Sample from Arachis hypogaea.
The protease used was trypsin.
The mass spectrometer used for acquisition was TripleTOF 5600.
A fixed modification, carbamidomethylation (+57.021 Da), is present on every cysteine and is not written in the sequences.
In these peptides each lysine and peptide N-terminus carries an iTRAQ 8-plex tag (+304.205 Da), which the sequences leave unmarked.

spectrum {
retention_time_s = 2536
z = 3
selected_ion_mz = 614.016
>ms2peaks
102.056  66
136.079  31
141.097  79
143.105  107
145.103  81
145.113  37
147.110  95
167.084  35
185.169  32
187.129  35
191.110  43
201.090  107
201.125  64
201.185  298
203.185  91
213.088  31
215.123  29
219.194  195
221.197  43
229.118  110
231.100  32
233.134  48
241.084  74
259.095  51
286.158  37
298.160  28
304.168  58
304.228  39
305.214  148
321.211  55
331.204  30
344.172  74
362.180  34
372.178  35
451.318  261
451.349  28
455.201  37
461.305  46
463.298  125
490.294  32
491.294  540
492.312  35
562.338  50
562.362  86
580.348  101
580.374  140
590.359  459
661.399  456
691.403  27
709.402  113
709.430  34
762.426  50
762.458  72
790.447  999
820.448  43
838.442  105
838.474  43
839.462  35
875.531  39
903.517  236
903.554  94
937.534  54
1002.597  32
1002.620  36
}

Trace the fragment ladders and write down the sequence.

Converting the precursor at m/z 614.016 (3+) to neutral mass gives 1839.026 Da.

We read the y series from the C-terminus, starting from water plus a proton (19.018):
y1 451.318: +432.300 = K(+304.21)
y3 709.402: +258.084 = maybe E + E
y4 838.442: +129.040 = E
Subtracting the last y ion from MH+: 1001.59 = an open gap

b ions, from the N-terminus, starting at a proton (1.007):
b1 491.294: +490.287 = W with the terminal +304.21
b2 590.359: +99.065 = V
b3 661.399: +71.040 = A
b4 790.447: +129.048 = E
b5 903.517: +113.070 = L/I
b6 1002.597: +99.080 = V

These steps get as far as WVAELVE<gap 258.084>K, leaving the gaps open. L stands for leucine or isoleucine, which have the same mass.

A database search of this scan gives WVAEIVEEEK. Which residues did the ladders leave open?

Gap 258.084 -> EE (258.085)
The whole peptide comes to 1839.024 Da, against 1839.026 measured.

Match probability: 99%
Matched peaks: y1 (451.318); y3 (709.402); y4 (838.442); b1 (491.294); b2 (590.359); b3 (661.399); b4 (790.447); b5 (903.517); b6 (1002.597); y3-H2O (691.403); y4-H2O (820.448); a1 (463.298); a2 (562.362); a5 (875.531); int. VE-CO (201.125); int. VE (229.118); imm(E) (102.056); tag ion (305.214)